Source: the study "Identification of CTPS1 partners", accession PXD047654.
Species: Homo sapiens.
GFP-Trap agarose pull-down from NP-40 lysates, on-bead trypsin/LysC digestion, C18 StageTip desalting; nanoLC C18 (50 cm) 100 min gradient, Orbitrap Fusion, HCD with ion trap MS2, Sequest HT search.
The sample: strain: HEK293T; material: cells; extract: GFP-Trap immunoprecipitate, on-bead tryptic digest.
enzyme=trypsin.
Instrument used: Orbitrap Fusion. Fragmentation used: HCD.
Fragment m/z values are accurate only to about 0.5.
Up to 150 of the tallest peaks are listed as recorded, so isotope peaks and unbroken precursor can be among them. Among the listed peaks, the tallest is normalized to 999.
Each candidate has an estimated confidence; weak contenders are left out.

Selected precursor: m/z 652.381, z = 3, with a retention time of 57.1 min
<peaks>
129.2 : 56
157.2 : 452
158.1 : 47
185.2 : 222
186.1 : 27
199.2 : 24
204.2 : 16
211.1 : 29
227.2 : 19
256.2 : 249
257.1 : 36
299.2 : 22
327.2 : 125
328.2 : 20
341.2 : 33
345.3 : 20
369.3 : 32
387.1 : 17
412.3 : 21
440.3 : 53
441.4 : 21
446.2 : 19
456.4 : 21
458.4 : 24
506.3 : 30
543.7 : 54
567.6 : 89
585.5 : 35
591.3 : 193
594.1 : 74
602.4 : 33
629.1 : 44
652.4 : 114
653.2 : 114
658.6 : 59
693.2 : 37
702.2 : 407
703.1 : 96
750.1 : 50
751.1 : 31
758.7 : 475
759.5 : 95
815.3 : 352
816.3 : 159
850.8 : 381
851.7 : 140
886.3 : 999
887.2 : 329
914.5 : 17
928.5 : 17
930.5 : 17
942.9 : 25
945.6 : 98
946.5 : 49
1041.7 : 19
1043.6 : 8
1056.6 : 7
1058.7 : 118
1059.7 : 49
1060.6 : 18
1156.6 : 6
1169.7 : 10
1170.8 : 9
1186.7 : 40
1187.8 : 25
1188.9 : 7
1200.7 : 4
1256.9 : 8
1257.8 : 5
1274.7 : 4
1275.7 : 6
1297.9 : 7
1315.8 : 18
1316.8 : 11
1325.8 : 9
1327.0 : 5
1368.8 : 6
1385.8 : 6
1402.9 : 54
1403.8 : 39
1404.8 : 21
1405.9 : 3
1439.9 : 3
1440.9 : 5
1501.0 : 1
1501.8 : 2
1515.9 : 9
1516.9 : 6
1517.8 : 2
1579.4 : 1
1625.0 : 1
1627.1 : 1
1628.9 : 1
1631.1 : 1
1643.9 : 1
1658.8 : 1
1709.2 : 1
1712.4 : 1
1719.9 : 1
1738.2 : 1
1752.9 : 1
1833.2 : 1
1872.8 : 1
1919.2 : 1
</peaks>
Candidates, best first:
1) AIAALISEKLETLRNQGK: 0.99
Calculated mass: 1954.1211 Da; Cleavages seen: 11 of 17; Neutral mass: 1954.121 Da
Peaks accounted for:
y16^2+: 886.3
y13^2+: 758.7
a2: 157.2
y12^2+: 702.2
y15^2+: 850.8
y14^2+: 815.3
b3: 256.2
b2: 185.2
y16^3+: 591.3
b4: 327.2
y9: 1058.7
y8: 945.6
y15^3+: 567.6
y10^2+: 594.1
y11^2+: 658.6
y1-H2O: 129.2
y14^3+: 543.7
y12: 1402.9
b5: 440.3
y8 M+1: 946.5
y9 M+1: 1059.7
y17^3+: 629.1
y10: 1186.7
y12 M+1: 1403.8
y5: 602.4
y10 M+1: 1187.8
a4: 299.2
a5: 412.3
b5 M+1: 441.4